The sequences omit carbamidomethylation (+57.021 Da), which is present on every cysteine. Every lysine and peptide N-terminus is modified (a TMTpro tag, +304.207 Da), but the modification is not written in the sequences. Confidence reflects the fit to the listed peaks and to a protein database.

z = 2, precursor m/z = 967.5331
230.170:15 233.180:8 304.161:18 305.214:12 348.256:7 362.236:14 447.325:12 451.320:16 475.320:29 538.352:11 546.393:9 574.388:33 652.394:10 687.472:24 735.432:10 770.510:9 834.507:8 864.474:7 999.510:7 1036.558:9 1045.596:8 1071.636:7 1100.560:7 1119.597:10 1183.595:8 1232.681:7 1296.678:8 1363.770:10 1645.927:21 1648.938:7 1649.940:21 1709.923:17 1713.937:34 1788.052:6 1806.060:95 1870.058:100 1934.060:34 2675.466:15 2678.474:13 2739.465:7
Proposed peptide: GIVLM[Oxidation]TAEM[Oxidation]NSK
Est. probability: 99%
Theoretical neutral mass: 1933.0510 Da
Backbone bonds with an ion: 9 of 11
Protein: ATP synthase mitochondrial F1 complex assembly factor 1 (ATPAF1, A0A9F2R4A2)
Position in protein: 295-306
Order not fixed by the main ion series: A7-M9
Identified fragments:
1934.060,p
574.388,b3
475.320,b2
687.472,b4
451.320,y1
362.236,b1
447.325,a2
305.214,cleaved tag
538.352,y2
652.394,y3
735.432,y4-CH4SO
1036.558,y7-CH4SO
546.393,a3
770.510,b5-CH4SO
1296.678,y9-CH4SO
1183.595,y8-CH4SO
834.507,b5
864.474,y5-CH4SO
1071.636,b8-CH4SO
999.510,y6
1100.560,y7

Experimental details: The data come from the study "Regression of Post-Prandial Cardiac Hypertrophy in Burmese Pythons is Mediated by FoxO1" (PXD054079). Sample species: Python bivittatus. Experimental condition: material: heart ventricle tissue; mixed: pooled feeding timepoints (TMT multiplex). Digestion enzyme: trypsin. The mass spectrometer was Q Exactive HF-X. Fragment peaks have been charge-reduced to 1+ wherever their charge could be determined.